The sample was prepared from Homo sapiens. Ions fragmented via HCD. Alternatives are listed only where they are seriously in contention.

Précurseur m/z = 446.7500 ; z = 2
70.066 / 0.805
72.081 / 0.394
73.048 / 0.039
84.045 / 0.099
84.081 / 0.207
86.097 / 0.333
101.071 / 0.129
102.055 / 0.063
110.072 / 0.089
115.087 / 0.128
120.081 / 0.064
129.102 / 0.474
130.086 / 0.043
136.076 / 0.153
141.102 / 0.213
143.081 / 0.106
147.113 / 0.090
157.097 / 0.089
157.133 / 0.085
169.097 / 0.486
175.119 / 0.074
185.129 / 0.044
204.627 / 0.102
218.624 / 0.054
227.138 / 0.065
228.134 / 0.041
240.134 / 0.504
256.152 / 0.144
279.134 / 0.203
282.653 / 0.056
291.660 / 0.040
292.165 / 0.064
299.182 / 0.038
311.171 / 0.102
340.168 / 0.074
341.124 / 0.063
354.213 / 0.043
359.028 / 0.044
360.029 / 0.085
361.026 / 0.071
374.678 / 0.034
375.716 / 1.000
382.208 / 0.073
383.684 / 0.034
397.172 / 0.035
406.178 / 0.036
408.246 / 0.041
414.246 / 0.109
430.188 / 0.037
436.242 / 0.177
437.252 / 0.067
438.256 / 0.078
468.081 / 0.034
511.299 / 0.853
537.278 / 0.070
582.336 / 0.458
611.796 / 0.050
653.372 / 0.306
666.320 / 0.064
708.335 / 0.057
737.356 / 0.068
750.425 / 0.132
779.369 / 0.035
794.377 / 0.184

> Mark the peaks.
- 175.119: y1
- 414.246: y4
- 511.299: y5
- 256.152: y5++
- 582.336: y6
- 653.372: y7
- 750.425: y8
- 375.716: y8++
- 143.081: b2
- 240.134: b3
- 311.171: b4
- 382.208: b5
- 299.182: y3-H2O
- 115.087: a2
- 354.213: a5
- 141.102: AP-CO internal
- 169.097: AP internal
- 70.066: immonium P

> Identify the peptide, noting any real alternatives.
- AAPAAPPAAR (prob. 0.90)

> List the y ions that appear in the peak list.
y1, y4, y5, y6, y7 and y8.